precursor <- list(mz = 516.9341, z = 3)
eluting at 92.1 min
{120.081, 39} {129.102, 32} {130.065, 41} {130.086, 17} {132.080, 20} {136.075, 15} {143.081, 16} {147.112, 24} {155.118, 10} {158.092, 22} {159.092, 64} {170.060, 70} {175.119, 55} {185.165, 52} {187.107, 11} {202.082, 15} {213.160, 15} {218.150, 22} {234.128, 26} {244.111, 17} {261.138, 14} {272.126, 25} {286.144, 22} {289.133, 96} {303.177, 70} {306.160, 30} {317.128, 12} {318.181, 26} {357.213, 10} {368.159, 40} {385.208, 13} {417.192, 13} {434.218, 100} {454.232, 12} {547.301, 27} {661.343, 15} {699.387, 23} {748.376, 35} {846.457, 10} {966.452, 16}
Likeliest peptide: VLGDVVSMSNLMGAR, 0.99
Modified residues: none
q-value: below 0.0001
Species: Priestia megaterium
Neutral mass: 1547.780 Da
Annotated peaks: [(175.119, "y1 +R"), (303.177, "y3 +GA"), (434.218, "y4 +M"), (547.301, "y5 +L"), (661.343, "y6 +N"), (748.376, "y7 +S"), (966.452, "y9 +SM"), (213.160, "b2 +VL"), (385.208, "b4 +GD"), (158.092, "y1-NH3"), (417.192, "y4-NH3"), (185.165, "a2"), (357.213, "a4"), (272.126, "internal GDV")]

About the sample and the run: organism=Priestia megaterium NBRC 15308 = ATCC 14581. Experimental condition: strain: NBRC 15308 (ATCC 14581). Peptides were produced with trypsin as the protease. Instrument used: Q Exactive.